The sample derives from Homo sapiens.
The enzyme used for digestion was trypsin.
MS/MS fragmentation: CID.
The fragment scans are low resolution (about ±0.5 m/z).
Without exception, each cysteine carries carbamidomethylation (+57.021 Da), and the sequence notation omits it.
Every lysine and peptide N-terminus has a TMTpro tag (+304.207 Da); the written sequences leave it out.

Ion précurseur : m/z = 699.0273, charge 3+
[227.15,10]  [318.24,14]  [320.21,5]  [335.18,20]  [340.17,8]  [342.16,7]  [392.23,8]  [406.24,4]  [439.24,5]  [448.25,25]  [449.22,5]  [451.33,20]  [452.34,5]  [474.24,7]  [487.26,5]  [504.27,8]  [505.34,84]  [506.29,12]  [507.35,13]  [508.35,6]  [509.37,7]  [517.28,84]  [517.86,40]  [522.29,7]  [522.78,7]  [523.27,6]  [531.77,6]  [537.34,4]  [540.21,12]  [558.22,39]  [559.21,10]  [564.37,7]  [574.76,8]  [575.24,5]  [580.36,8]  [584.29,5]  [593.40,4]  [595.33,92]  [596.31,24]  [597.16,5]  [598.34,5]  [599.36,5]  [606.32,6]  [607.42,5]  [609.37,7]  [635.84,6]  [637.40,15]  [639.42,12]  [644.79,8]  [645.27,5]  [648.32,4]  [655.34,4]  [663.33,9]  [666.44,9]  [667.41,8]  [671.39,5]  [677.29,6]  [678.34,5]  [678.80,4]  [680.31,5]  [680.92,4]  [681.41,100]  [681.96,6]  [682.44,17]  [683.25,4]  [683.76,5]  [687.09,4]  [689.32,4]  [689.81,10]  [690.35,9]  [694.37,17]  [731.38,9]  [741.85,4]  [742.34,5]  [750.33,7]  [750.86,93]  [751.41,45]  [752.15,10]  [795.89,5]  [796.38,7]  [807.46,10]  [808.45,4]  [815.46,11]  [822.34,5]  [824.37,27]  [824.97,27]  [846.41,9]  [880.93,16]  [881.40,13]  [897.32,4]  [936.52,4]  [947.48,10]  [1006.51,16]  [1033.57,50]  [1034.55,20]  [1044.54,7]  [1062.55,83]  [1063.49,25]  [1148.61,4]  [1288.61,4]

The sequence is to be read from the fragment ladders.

From precursor m/z 699.0273 and charge 3+, the neutral mass comes to 2094.060 Da.

y series | from C-terminus | start H2O + H+ (19.018):
y2 335.18: +316.16 = a gap that fits C(+57.02) + R (order open)
y3 448.25: +113.07 = L/I
y4 595.33: +147.08 = F
y5 694.37: +99.04 = V
y6 807.46: +113.09 = L/I
y7 936.52: +129.06 = E
y8 1033.57: +97.05 = P
y9 1148.61: +115.04 = D
What is left from the last y ion to MH+: 946.46 = unidentified residues

Starting from a proton (1.007), the b series reads from the N-terminus:
b1 406.24: +405.23 = T with the terminal +304.21
b2 505.34: +99.10 = V
b4 731.38: +226.04 = a gap that fits E + P, or L/I + L/I (order open)
b5 846.41: +115.03 = D
b6 947.48: +101.07 = T
b7 1062.55: +115.07 = D
b9 1288.61: +226.06 = a gap that fits E + P, or L/I + L/I (order open)

What the steps support is TV{226.04}DTDPELVFL{316.16}; they leave the rest open. L = Leu or Ile.

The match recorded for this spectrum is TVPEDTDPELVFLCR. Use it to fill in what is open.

Gap 226.04 -> PE (226.095)
Gap 316.16 -> C[Carbamidomethyl]R (316.132)
Whole peptide: calculated 2094.063 Da, measured 2094.060.

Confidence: 0.99
Annotated peaks: [(335.18, "y2"), (406.24, "b1"), (448.25, "y3"), (449.22, "y3+i"), (505.34, "b2"), (506.29, "b2+i"), (517.28, "y8^2"), (531.77, "b7^2"), (574.76, "y9^2"), (580.36, "b8^2"), (595.33, "y4"), (596.31, "y4+i"), (644.79, "b9^2"), (694.37, "y5"), (731.38, "b4"), (750.86, "b11^2"), (795.89, "y13^2"), (807.46, "y6"), (808.45, "y6+i"), (815.46, "b12-18^2"), (824.37, "b12^2"), (846.41, "b5"), (880.93, "b13^2"), (936.52, "y7"), (947.48, "b6"), (1033.57, "y8"), (1034.55, "y8+i"), (1044.54, "b7-18"), (1062.55, "b7"), (1063.49, "b7+i"), (1148.61, "y9"), (1288.61, "b9")]